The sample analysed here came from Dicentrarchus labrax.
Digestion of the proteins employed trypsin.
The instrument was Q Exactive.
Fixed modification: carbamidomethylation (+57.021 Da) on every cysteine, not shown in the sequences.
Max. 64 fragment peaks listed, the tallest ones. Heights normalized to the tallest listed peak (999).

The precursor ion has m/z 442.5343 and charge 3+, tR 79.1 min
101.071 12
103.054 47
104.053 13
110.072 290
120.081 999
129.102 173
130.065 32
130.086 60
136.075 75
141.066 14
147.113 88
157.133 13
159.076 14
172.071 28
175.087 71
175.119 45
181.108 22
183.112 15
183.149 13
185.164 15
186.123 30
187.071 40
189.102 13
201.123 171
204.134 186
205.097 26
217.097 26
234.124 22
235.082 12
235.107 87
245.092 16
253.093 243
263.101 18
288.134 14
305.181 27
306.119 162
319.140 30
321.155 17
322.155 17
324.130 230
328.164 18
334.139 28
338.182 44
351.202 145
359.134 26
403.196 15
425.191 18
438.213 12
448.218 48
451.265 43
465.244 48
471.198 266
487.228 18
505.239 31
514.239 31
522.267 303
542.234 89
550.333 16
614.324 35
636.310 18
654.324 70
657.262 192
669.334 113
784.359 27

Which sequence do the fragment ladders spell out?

For the precursor at m/z 442.5343 in charge state 3+, the neutral mass is 1324.581 Da.

y ions in order from the C-terminus, measured from water plus a proton (19.018):
y1 147.113: +128.095 = K
y2 204.134: +57.021 = G
y3 351.202: +147.068 = F
y4 465.244: +114.042 = N
y5 522.267: +57.023 = G
y6 669.334: +147.067 = F
y7 784.359: +115.025 = D
Subtracting the last y ion from MH+: 541.23 = an unresolved gap

Starting from a proton (1.007), the b series reads from the N-terminus:
b2 253.093: +252.086 = tentatively D + H, order unknown
b3 324.130: +71.037 = A
b4 471.198: +147.068 = F
b5 542.234: +71.036 = A
b6 657.262: +115.028 = D

That gives [gap 252.086]AFADFGNFGK; these steps do not settle the rest.

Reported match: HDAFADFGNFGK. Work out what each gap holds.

- HD: calculated 252.086, observed 252.086
Peptide mass: 1324.584 Da (calculated).

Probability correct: 99%
Fragment annotation:
147.113,y1
204.134,y2
351.202,y3
465.244,y4
522.267,y5
669.334,y6
784.359,y7
253.093,b2
324.130,b3
471.198,b4
542.234,b5
657.262,b6
129.102,y1-H2O
130.086,y1-NH3
186.123,y2-H2O
448.218,y4-NH3
505.239,y5-NH3
235.082,b2-H2O
306.119,b3-H2O
514.239,a5
159.076,int. DA-CO
172.071,int. GN
187.071,int. DA
205.097,int. FG
235.107,int. DF-CO
263.101,int. DF
319.140,int. FGN
334.139,int. DAF
110.072,H immonium
120.081,F immonium